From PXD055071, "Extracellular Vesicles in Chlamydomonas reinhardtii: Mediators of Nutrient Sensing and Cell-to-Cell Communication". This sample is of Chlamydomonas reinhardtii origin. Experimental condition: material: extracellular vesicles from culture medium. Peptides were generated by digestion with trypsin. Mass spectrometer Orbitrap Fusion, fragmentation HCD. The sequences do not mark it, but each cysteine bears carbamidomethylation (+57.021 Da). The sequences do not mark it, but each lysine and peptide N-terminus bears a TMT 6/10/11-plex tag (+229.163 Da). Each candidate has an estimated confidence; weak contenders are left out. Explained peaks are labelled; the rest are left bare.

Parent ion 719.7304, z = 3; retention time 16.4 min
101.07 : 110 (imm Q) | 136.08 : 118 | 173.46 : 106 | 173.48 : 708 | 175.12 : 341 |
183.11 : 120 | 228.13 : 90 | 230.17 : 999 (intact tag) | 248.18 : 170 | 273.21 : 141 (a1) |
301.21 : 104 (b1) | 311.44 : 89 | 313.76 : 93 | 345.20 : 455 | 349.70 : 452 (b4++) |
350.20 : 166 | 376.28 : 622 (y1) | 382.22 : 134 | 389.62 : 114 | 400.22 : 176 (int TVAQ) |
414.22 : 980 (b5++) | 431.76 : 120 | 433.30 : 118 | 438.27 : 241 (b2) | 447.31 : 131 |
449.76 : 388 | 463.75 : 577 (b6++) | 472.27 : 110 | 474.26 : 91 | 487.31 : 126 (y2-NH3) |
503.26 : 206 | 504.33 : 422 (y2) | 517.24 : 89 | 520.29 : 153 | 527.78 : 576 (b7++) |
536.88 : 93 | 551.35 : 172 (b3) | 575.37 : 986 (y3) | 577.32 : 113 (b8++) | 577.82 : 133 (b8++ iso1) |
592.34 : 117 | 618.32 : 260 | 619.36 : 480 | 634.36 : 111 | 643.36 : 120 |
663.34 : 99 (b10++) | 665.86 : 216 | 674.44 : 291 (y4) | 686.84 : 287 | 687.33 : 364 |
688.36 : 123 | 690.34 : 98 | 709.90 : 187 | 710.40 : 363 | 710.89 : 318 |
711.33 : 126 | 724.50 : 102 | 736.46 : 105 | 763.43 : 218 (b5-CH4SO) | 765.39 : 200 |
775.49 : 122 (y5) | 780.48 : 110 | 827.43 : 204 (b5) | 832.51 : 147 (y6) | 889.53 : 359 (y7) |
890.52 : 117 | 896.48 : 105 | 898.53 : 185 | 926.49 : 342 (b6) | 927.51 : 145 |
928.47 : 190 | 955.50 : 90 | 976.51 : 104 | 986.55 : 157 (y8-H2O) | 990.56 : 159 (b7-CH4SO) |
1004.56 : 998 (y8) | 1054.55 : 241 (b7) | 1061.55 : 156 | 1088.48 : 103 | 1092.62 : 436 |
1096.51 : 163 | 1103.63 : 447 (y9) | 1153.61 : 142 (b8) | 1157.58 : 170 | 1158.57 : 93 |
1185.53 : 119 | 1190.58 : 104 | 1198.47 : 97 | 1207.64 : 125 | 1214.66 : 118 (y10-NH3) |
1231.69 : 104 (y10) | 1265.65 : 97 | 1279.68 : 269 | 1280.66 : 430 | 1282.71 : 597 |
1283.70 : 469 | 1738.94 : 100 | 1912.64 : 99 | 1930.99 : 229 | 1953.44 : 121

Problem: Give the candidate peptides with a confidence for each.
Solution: AHLM(ox)EVQVN(deam)GGTVAQK (confidence 99%)